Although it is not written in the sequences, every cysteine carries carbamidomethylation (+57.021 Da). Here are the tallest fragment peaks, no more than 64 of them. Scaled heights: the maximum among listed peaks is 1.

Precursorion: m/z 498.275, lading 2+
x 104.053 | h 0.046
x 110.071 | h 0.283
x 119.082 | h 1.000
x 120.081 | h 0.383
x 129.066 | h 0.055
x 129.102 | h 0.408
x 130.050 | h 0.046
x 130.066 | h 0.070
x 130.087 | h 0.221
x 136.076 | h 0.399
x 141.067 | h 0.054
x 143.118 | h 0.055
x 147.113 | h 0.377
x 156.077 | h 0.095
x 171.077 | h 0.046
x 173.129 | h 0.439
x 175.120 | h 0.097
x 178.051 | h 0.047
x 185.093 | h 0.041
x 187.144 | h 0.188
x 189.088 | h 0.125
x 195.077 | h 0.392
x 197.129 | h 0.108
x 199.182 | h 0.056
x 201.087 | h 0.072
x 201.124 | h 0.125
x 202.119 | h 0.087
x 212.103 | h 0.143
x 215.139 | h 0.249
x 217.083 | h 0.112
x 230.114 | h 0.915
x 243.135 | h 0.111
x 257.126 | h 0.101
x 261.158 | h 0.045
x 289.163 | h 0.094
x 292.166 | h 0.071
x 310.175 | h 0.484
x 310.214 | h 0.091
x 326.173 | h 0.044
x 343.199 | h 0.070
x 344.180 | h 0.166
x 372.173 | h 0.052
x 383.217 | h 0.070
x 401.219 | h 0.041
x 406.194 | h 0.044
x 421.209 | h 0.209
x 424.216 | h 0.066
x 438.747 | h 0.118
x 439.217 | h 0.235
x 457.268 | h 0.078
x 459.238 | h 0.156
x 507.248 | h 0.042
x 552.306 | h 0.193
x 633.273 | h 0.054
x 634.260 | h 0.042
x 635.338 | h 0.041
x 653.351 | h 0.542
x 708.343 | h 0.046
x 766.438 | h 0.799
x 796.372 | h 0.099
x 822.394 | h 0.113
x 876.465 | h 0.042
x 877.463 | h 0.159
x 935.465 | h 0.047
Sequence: TQITIEYK (50%); alternatively TQITLEYK (50%)
Measured neutral mass: 994.535 Da
Annotated peaks (best match): {"147.113": "y1", "310.175": "y2", "439.217": "y3", "552.306": "y4", "653.351": "y5", "766.438": "y6", "230.114": "b2", "343.199": "b3", "129.102": "y1-18", "130.087": "y1-17", "292.166": "y2-18", "421.209": "y3-18", "635.338": "y5-18", "877.463": "y7-17", "438.747": "y7-18^2+", "212.103": "b2-18", "326.173": "b3-17", "202.119": "a2", "187.144": "internal IT-28", "197.129": "internal IT-18", "215.139": "internal IT", "243.135": "internal IE", "344.180": "internal TIE", "457.268": "internal ITIE", "507.248": "internal TIEY", "136.076": "Imm-Y"}

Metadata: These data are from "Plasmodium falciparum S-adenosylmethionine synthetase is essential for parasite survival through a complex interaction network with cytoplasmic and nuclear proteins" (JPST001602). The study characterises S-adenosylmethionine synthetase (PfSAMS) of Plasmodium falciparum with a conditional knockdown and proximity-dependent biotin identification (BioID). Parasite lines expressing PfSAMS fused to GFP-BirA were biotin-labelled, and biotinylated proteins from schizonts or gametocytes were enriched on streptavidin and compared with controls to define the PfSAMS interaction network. The protein sample was treated with trypsin for digestion. Fragmentation: HCD.